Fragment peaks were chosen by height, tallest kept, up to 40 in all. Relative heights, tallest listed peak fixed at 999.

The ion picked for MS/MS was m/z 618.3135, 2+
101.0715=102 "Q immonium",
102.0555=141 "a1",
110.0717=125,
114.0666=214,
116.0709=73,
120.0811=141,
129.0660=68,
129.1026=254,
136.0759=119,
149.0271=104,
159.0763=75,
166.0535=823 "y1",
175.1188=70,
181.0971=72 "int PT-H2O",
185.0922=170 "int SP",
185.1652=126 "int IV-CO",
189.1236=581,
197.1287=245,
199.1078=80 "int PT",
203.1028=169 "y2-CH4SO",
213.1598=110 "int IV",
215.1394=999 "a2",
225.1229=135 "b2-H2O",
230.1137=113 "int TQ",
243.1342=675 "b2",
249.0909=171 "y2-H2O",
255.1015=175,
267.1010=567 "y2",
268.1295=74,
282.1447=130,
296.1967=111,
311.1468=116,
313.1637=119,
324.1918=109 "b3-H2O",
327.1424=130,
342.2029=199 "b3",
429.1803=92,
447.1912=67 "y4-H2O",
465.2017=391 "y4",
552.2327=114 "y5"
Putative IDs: {"EIVLTQSPTTM(+15.99)": "confident, 99%"}
Modifications: oxidation on M11; Molecular formula: C52H90N12O20S; Precursor error: +0.8 ppm; Share of listed intensity explained: 64%; Cleavages seen: 6 of 10; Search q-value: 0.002; Cleavage: one end was not made by the enzyme

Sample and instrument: The biological source of the sample is Rattus norvegicus. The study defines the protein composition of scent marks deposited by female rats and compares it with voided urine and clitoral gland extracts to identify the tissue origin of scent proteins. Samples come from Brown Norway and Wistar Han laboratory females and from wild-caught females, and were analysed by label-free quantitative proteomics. Experimental condition: method: nanoLC-MS/MS, data-dependent acquisition, label-free. Proteolysis was carried out with trypsin.